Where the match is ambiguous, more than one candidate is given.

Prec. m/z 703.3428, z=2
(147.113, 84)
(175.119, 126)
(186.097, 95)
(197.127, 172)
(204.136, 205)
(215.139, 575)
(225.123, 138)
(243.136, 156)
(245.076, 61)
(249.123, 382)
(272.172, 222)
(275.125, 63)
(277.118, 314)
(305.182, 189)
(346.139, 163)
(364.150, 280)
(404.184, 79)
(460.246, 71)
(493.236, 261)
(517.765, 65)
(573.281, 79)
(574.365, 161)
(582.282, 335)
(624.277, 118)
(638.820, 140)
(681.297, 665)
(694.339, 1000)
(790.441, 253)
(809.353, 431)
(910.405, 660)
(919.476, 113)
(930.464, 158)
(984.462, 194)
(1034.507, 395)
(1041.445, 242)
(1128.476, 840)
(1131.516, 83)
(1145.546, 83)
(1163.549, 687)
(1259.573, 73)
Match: EIEDETDRITGK (confident, 99%)
PTMs: none; Calculated monoisotopic mass: 1404.6733 Da; Precursor error: -1.6 ppm; Matched intensity: 47%; Observed mass: 1404.671 Da; Order taken from the database: T6-D7, R8-I9
Peaks accounted for:
(147.113, 84) = y1
(175.119, 126) = none
(186.097, 95) = none
(197.127, 172) = none
(204.136, 205) = y2
(215.139, 575) = a2
(225.123, 138) = b2-H2O
(243.136, 156) = b2
(245.076, 61) = int(ED)
(249.123, 382) = none
(272.172, 222) = none
(275.125, 63) = none
(277.118, 314) = none
(305.182, 189) = y3
(346.139, 163) = none
(364.150, 280) = none
(404.184, 79) = none
(460.246, 71) = y8++
(493.236, 261) = none
(517.765, 65) = y9++
(573.281, 79) = y10-H2O++
(574.365, 161) = y5
(582.282, 335) = y10++
(624.277, 118) = none
(638.820, 140) = y11++
(681.297, 665) = none
(694.339, 1000) = prec-H2O++
(790.441, 253) = y7
(809.353, 431) = none
(910.405, 660) = none
(919.476, 113) = y8
(930.464, 158) = none
(984.462, 194) = none
(1034.507, 395) = y9
(1041.445, 242) = none
(1128.476, 840) = none
(1131.516, 83) = none
(1145.546, 83) = y10-H2O
(1163.549, 687) = y10
(1259.573, 73) = b11

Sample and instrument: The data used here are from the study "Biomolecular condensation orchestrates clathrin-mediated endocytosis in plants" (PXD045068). This one is from Arabidopsis thaliana. The study asks how the disordered TPLATE complex subunits AtEH1 and AtEH2 drive biomolecular condensation during clathrin-mediated endocytosis in plants. Proximity labelling with AtEH1 fused to TurboID in Arabidopsis cell suspension cultures identified proximal proteins, compared against a large set of TurboID experiments with unrelated baits. PSB-D Arabidopsis cell suspension cultures expressing AtEH1-linker-TurboID; biotinylated proteins streptavidin-enriched and digested; LC-MS/MS on Q Exactive; Mascot search; enrichment scored against unrelated-bait TurboID datasets. Recorded for this sample: strain: PSB-D; material: cell suspension culture. Enzyme: trypsin. MS instrument: Q Exactive.